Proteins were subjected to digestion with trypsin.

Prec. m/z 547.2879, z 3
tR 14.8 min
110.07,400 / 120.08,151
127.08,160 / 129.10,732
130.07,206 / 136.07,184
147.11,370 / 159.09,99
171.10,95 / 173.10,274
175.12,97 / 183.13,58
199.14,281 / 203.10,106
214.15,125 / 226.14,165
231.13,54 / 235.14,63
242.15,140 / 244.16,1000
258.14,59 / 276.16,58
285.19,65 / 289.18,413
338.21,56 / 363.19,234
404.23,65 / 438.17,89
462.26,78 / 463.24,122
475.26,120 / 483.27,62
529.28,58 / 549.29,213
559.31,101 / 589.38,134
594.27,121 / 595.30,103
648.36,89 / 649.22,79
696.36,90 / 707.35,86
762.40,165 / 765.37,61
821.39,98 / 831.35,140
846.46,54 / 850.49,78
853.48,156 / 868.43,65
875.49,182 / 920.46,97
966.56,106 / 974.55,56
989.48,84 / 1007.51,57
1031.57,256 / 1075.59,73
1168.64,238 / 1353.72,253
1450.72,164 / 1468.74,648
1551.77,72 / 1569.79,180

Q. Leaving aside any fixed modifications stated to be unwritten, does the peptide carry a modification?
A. No modifications to list.

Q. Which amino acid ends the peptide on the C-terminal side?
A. K = lysine.

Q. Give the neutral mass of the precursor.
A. 1638.842 Da, obtained as 3 × (m/z − 1.00728).

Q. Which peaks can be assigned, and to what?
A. 1031.57 -> y10, 1353.72 -> y14, 1168.64 -> y11, 363.19 -> y3, 549.29 -> y5, 875.49 -> y8, 762.40 -> y7, 648.36 -> y6, 462.26 -> y4, 1551.77 -> y16-NH3, 765.37 -> b9, 258.14 -> y2-H2O, 276.16 -> y2, 974.55 -> y9

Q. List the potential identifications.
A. ATNGGAHGVINVSVSEK, high

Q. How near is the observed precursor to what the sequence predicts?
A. With a calculated m/z of 547.2848, the error comes to +5.7 ppm.

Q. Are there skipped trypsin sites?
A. None present.